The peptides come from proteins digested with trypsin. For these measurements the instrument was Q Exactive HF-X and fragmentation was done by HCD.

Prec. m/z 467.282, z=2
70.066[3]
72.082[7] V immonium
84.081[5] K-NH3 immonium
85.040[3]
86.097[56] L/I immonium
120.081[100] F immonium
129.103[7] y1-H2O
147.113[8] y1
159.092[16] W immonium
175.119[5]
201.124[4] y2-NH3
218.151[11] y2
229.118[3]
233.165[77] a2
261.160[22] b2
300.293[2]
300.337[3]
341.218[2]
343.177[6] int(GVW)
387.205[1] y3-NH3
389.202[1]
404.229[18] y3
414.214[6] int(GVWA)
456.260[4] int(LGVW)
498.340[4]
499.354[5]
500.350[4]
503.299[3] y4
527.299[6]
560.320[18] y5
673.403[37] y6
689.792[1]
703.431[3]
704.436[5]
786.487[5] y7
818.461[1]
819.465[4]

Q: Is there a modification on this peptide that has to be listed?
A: The answer is no.

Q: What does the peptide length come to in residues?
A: Length: 8 residues.

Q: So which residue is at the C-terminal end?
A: It is lysine (K).

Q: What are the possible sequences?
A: FLLGVWAK
Estimated confidence: 99%

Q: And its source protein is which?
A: Pre-mRNA-splicing factor 18 (Prpf18, Q8BM39), residues 194 to 201.

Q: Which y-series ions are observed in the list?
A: y1, y2, y3, y4, y5, y6 and y7.

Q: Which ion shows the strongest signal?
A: You are looking at F immonium at m/z 120.081, which corresponds to the immonium ion of phenylalanine.

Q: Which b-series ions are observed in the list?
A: b2.